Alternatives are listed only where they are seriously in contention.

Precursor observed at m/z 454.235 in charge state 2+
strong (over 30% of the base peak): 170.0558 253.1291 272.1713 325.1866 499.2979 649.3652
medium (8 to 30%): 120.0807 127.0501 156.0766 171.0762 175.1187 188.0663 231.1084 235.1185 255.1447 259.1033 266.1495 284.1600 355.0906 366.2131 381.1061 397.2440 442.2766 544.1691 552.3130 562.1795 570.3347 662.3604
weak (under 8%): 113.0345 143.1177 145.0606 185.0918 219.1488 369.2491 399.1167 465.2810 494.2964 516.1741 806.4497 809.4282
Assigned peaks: y1 156.0766; y2 253.1291; y3 366.2131; y4 465.2810; y5 552.3130; y6 649.3652; y6++ 325.1866; b2 188.0663; b3 259.1033; y2-H2O 235.1185; b2-H2O 170.0558; a3 231.1084; PS internal 185.0918; PSV-H2O internal 266.1495; PSV internal 284.1600; PSVL internal 397.2440; PSVLP internal 494.2964
Putative IDs:
* [Carbamyl]-SGAPSVLPH | 0.90
Elemental formula: C39H62N12O13; Share of listed intensity explained: 62%; Protein match: Calcium/calmodulin-dependent protein kinase type II subunit alpha (CAMK2A, Q9UQM7); Residues: 470-478; Protein's organism: Homo sapiens; Measured neutral mass: 906.455 Da

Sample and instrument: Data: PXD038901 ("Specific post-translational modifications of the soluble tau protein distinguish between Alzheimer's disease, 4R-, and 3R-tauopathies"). The sample is from Homo sapiens. Experimental condition: material: post mortem brain cortex. Proteins were digested with trypsin. Instrument used: Orbitrap Fusion Lumos. Fragmentation used: HCD.